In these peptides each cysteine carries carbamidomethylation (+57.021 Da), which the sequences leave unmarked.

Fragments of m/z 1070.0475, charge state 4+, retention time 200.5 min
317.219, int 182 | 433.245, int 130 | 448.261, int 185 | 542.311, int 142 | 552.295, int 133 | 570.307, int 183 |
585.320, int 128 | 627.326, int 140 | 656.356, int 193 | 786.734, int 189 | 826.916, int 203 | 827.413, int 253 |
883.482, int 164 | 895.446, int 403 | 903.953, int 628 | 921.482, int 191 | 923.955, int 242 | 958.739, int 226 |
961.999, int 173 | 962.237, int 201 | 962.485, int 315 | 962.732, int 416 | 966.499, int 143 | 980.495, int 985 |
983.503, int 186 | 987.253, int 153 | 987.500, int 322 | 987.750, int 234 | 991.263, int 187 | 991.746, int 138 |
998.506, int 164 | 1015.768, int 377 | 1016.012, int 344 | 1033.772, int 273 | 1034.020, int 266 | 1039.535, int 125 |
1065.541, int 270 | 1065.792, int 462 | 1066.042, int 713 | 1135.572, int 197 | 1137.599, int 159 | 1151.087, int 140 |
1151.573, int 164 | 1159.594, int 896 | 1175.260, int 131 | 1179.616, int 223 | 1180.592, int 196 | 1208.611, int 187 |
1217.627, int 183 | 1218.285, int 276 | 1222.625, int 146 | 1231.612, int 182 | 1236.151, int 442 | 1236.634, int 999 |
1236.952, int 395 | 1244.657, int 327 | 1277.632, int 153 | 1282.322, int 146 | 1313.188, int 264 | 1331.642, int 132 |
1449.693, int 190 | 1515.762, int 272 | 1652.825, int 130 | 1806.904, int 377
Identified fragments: 317.219 = y(3), 448.261 = y(4), 585.320 = y(5), 656.356 = y(6), 883.482 = y(8), 998.506 = y(9), 1135.572 = y(10), 1449.693 = y(13), 1806.904 = y(16), 903.953 = y(16)²⁺, 1159.594 = y(21)²⁺, 1244.657 = y(23)²⁺, 1313.188 = y(24)²⁺, 921.482 = y(25)³⁺, 1217.627 = y(34)³⁺, 1236.634 = y(35)³⁺, 1282.322 = y(36)³⁺, 987.253 = y(37)⁴⁺, 433.245 = b(4), 570.307 = b(5), 627.326 = b(6), 1039.535 = b(11), 1331.642 = b(13), 1515.762 = b(15), 1652.825 = b(16), 826.916 = b(16)²⁺, 895.446 = b(17)²⁺, 923.955 = b(18)²⁺, 980.495 = b(19)²⁺, 1151.087 = b(22)²⁺, 786.734 = b(23)³⁺, 1236.151 = b(24)²⁺, 1231.612 = b(35)³⁺, 552.295 = b(5)-H2O, 542.311 = a(5), 1065.541 = precursor-H2O⁴⁺, 1065.792 = precursor-NH3⁴⁺, 827.413 = b(16)²⁺ M+1, 987.500 = y(37)⁴⁺ M+1, 987.750 = y(37)⁴⁺ M+2, 1066.042 = precursor-NH3⁴⁺ M+1
Ranked matches:
* AFITHGGANGLYEAIHHGIPMIGIPLFGEQHDNIAHMVAK (confidence 0.99)
Calculated mass: 4276.1463 Da; Precursor mass error: +3.4 ppm; Intensity explained: 69%; Bonds covered: 22 of 39; Source protein: UDP-glucuronosyltransferase (Ugt2b36, Q3UEP4); Protein's organism: Mus musculus; Neutral mass: 4276.161 Da; Residues the ladder does not order: A1-I3, G7-L11, Y12-E13, A14-I15, P20-I22, P25-F27, G28-Q30, N33-I34, V38-K40

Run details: Sample: Mus musculus. Sample details: material: primary hepatocytes; genotype: liver-specific Cluh knockout. Cleavage enzyme: trypsin. Fragmentation by HCD; spectra measured on Q Exactive.